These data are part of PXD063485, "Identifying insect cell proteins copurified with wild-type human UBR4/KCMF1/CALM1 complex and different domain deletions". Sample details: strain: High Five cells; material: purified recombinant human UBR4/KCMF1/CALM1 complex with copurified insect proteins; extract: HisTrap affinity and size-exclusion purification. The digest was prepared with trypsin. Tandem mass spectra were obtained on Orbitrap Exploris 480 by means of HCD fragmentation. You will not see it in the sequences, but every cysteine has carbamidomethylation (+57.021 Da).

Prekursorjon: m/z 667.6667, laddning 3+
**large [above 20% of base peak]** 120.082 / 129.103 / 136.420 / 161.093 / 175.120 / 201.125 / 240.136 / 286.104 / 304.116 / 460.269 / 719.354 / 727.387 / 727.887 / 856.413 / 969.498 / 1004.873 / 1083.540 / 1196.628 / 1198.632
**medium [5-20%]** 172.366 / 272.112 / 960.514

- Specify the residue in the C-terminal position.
  The residue is arginine (R).

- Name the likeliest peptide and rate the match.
  TSDLMGTVINIHSGDWVR
Confidence in the match: 0.99

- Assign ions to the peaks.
  856.413 is y7; 304.116 is b3; 286.104 is b3-H2O; 1083.540 is y9; 460.269 is y3; 1196.628 is y10; 201.125 is internal TV; 719.354 is y6; 161.093 is a2; 727.887 is y13++ isotope; 969.498 is y8; 727.387 is y13++; 175.120 is y1